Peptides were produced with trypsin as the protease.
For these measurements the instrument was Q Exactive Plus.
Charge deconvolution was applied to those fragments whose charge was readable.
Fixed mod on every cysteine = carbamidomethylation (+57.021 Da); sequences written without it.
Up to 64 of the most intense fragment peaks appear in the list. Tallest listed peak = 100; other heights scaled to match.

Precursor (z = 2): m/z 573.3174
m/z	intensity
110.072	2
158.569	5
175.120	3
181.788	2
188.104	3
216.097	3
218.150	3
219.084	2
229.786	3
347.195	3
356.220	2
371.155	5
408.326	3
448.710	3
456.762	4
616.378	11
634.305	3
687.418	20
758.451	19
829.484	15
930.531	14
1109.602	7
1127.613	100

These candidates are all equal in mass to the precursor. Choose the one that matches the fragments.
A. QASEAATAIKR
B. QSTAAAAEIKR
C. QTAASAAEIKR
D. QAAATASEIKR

QSTAAAAEIKR, listed as B.

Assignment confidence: 0.99
Ion assignments: 175.120 y1; 616.378 y5; 687.418 y6; 758.451 y7; 829.484 y8; 930.531 y9; 216.097 b2; 456.762 y9-18^2+; 371.155 b4-17; 188.104 a2